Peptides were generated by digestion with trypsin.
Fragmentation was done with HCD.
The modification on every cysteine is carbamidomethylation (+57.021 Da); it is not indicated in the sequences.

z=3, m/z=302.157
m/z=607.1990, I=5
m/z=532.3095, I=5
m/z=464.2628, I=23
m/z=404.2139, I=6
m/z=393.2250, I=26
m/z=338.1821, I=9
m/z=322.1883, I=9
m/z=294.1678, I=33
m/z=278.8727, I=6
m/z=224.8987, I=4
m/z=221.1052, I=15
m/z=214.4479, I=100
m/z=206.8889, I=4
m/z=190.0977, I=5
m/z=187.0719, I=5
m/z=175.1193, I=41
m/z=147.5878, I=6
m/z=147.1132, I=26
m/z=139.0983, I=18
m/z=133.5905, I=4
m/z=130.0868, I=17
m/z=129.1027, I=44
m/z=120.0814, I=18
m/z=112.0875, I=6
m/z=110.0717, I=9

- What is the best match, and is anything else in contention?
  RHM[Oxidation]AAFR - 99%

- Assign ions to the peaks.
  110.0717 imm. H, 112.0875 imm. R-NH3, 120.0814 imm. F, 147.5878 b2++, 175.1193 y1, 221.1052 b3++, 294.1678 b2, 322.1883 y2, 393.2250 y3, 464.2628 y4

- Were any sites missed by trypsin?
  1, namely after R1.

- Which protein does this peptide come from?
  Protein SCO2 homolog, mitochondrial (SCO2, O43819, Homo sapiens), residues 256 to 262.